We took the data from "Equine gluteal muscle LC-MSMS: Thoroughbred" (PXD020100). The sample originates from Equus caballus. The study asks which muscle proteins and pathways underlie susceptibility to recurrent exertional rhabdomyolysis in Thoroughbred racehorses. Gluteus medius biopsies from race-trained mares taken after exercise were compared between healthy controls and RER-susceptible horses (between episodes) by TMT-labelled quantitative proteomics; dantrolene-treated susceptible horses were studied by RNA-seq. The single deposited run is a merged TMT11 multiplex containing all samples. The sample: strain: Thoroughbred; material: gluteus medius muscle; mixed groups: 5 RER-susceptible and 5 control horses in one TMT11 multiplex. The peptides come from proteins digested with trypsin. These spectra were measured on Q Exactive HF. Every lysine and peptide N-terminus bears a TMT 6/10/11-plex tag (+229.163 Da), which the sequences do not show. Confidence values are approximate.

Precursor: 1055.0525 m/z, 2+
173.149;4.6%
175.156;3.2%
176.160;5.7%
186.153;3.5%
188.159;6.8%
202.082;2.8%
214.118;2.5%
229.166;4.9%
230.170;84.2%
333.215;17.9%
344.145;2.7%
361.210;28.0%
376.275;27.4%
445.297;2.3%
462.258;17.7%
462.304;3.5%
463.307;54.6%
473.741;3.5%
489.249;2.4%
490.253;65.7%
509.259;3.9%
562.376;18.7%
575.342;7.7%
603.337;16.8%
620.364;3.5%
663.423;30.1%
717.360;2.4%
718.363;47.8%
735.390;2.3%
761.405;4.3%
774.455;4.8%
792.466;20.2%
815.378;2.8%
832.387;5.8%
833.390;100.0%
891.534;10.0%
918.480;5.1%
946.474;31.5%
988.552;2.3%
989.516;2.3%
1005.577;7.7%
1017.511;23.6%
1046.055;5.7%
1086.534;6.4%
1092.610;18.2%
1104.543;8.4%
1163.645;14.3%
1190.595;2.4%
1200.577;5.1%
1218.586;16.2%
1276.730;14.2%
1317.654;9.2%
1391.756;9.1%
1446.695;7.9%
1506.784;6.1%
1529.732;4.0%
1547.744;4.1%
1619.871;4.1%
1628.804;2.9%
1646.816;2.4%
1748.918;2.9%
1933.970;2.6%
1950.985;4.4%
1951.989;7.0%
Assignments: 376.275 y1 +K | 463.307 y2 +S | 562.376 y3 +V | 663.423 y4 +T | 792.466 y5 +E | 891.534 y6 +V | 1005.577 y7 +N | 1092.610 y8 +S | 1163.645 y9 +A | 1276.730 y10 +L | 1391.756 y11 +D | 1506.784 y12 +D | 1619.871 y13 +I | 1748.918 y14 +E | 361.210 b1 +M | 490.253 b2 +E | 603.337 b3 +I | 718.363 b4 +D | 833.390 b5 +D | 946.474 b6 +L | 1017.511 b7 +A | 1104.543 b8 +S | 1218.586 b9 +N | 1317.654 b10 +V | 1446.695 b11 +E | 1547.744 b12 +T | 1646.816 b13 +V | 445.297 y2-H2O | 774.455 y5-H2O | 988.552 y7-NH3 | 815.378 b5-H2O | 1086.534 b8-H2O | 1200.577 b9-H2O | 1529.732 b12-H2O | 1628.804 b13-H2O | 333.215 a1 | 462.258 a2 | 575.342 a3 | 918.480 a6 | 989.516 a7 | 1190.595 a9 | 1046.055 prec-H2O^2 | 202.082 internal-SN | 214.118 internal-NV | 344.145 internal-IDD | 230.170 intact tag
What it could be:
  MEIDDLASNVETVSK, probability 0.99
Elemental formula: C84[13C]8H155N19[15N]2O32S | Theoretical neutral mass: 2108.1077 Da | Share of listed intensity explained: 91% | Cleavages seen: 14 of 14 | Precursor neutral mass: 2108.090 Da